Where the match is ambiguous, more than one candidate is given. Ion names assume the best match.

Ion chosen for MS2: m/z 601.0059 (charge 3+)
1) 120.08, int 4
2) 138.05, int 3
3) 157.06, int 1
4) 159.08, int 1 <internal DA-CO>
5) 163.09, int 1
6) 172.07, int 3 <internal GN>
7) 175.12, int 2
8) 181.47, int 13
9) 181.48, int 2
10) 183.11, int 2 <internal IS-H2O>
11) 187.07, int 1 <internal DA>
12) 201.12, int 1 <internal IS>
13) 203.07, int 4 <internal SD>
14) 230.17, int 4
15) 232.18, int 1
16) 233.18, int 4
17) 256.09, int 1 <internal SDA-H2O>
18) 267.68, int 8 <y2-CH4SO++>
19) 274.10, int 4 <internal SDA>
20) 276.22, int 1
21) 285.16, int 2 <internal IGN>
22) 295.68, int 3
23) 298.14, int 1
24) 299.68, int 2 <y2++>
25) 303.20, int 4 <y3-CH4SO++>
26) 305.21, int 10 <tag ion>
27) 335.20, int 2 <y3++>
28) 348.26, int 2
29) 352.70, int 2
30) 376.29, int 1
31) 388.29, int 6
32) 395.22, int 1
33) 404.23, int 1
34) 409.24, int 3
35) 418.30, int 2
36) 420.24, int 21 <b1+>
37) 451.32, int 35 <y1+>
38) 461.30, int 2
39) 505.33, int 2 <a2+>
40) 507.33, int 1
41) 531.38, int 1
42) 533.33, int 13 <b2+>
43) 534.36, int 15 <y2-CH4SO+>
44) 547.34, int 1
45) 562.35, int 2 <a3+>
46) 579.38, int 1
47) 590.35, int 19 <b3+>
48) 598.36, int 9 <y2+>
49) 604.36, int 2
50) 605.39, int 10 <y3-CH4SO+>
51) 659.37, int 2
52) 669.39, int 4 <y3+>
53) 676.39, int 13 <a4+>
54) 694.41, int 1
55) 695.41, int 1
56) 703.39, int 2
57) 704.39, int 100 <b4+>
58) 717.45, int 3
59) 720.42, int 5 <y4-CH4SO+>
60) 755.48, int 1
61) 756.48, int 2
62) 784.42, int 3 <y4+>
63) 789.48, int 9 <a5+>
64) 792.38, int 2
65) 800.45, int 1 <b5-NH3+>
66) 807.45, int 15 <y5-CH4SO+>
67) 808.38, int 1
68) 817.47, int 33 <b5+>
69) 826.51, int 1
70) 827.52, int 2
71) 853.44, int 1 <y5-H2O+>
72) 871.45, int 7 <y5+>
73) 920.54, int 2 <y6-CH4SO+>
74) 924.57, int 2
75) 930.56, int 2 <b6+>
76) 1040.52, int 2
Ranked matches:
#1 (tmtpro)-DIGNIISDAM(ox)K(tmtpro), 99%
PTMs: a TMTpro tag on the N-terminus, oxidation on M10 and a TMTpro tag on K11 | Chemical formula: C65[13C]14H135N15[15N]4O25S | Calculated mass: 1799.9948 Da | Share of listed intensity explained: 81% | Source protein: 60 kDa heat shock protein, mitochondrial (Hspd1, P63038) | Location: 181-191 | Order taken from the database: none

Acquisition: Species in the dataset: Homo sapiens and Mus musculus. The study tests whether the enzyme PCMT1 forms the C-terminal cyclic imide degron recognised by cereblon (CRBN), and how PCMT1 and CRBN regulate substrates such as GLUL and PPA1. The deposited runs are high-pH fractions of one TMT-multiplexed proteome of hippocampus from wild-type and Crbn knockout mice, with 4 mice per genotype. Conditions of this sample: run type: fraction series; material: hippocampus; tmt channels: wild type and Crbn knockout mice (4 each); fraction: 14. The protein sample was treated with trypsin for digestion. Which instrument and fragmentation? Orbitrap Eclipse and HCD.